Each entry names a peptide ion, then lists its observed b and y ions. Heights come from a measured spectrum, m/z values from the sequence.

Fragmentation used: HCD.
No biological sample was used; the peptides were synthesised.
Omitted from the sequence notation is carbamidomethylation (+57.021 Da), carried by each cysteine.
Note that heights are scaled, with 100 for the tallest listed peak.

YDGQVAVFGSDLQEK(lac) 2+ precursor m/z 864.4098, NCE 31
995.468:100% (y8)
1165.573:95% (y10)
279.098:85% (b2)
848.400:83% (y7)
1094.536:62% (y9)
589.319:59% (y4)
476.235:50% (y3)
348.177:47% (y2)
464.178:45% (b4)
563.246:35% (b5)
634.283:32% (b6)
791.378:32% (y6)
1264.642:24% (y11)
336.119:24% (b3)
219.134:14% (y1)
704.346:12% (y5)
725.365:8% (y13++)
733.352:6% (b7)
632.825:5% (y11++)
880.420:5% (b8)
782.878:2% (y14++)
1449.722:2% (y13)
1380.643:2% (b13)

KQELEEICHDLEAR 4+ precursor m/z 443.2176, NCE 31
450.703:100% (y7++)
386.203:82% (b3)
246.156:77% (y2)
370.688:62% (y6++)
571.767:61% (y9++)
499.287:60% (b4)
603.310:59% (y5)
740.369:56% (y6)
507.245:48% (y8++)
175.119:43% (y1)
488.283:39% (y4)
628.330:33% (b5)
900.399:30% (y7)
375.199:27% (y3)
257.161:26% (b2)
757.373:22% (b6)
636.288:19% (y10++)
188.103:9% (y3++)
314.669:3% (b5++)
1013.483:3% (y8)
424.528:3% (y10+++)
641.790:2% (b10++)
193.605:1% (b3++)
338.499:1% (y8+++)
584.277:1% (b9++)
870.457:1% (b7)

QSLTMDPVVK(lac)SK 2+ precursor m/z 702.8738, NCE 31
147.113:100% (y1)
729.451:78% (y6)
434.261:33% (y3)
329.182:32% (b3)
1076.566:32% (y9)
234.145:30% (y2)
844.477:29% (y7)
533.329:28% (y4)
216.098:27% (b2)
975.518:23% (y8)
1189.650:20% (y10)
365.229:19% (y6++)
430.230:12% (b4)
561.270:7% (b5)
872.418:4% (b8)
632.398:3% (y5)
1276.682:2% (y11)
971.487:2% (b9)